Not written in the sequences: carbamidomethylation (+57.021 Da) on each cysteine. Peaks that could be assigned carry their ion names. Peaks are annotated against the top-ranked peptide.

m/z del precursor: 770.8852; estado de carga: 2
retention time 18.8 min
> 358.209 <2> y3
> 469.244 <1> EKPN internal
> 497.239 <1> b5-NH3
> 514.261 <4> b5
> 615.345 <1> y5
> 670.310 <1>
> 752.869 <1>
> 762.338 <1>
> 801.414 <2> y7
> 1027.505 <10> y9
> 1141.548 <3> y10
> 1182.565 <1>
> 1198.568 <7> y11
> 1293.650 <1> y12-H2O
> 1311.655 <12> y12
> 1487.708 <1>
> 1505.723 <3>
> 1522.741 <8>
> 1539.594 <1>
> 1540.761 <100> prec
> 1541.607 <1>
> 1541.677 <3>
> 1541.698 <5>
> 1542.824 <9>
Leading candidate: TQIGNPEGEEKPNK, almost certain, 99%
PTMs: none | Formula: C64H105N19O25 | Monoisotopic mass: 1539.7529 Da | Error: +1.9 ppm | Intensity explained: 79% | Backbone bonds with an ion: 7 of 13

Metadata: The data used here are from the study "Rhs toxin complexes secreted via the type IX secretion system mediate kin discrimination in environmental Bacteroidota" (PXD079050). The sample comes from Chryseobacterium nematophagum. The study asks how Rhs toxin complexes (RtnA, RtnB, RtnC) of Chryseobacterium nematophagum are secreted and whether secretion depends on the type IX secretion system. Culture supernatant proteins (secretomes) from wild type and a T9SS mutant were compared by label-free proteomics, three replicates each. Experimental condition: material: culture supernatant (secreted proteins); time: overnight culture; extract: TCA precipitation. Digestion enzyme: trypsin. MS instrument: timsTOF HT.